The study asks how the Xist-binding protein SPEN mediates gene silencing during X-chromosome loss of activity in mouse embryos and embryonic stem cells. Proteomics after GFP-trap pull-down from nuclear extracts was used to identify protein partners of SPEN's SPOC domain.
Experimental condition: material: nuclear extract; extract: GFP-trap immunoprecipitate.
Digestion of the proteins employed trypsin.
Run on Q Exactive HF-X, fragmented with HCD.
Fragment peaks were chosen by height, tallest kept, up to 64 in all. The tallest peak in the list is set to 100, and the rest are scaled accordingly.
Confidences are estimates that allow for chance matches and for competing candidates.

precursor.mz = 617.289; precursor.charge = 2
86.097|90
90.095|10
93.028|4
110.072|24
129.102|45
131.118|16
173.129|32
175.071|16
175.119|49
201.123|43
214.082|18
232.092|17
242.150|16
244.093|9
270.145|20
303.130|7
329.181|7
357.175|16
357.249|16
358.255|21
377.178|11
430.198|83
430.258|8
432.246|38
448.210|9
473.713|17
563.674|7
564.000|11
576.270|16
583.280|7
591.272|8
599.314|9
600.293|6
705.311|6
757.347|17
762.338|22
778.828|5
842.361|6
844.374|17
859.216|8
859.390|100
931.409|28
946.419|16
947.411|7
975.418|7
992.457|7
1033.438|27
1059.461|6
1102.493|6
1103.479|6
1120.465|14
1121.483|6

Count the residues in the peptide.
Residues: 12.

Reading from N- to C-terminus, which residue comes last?
R, that is, arginine.

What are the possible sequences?
LSSSPGEQASDR (very high, 99%)

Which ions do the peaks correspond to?
175.119 -> y1, 377.178 -> y3, 448.210 -> y4, 576.270 -> y5, 705.311 -> y6, 762.338 -> y7, 859.390 -> y8, 430.198 -> y8^2, 946.419 -> y9, 473.713 -> y9^2, 1033.438 -> y10, 1120.465 -> y11, 201.123 -> b2, 1059.461 -> b11, 842.361 -> y8-NH3, 1102.493 -> y11-H2O, 1103.479 -> y11-NH3, 270.145 -> b3-H2O, 357.175 -> b4-H2O, 173.129 -> a2, 175.071 -> int SS, 86.097 -> imm L/I

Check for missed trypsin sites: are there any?
Missed sites: 0.

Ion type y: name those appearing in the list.
y1, y3, y4, y5, y6, y7, y8, y9, y10 and y11.

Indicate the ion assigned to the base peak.
Identity of m/z 859.390: y8 - the last 8 residues (PGEQASDR), charge 1+.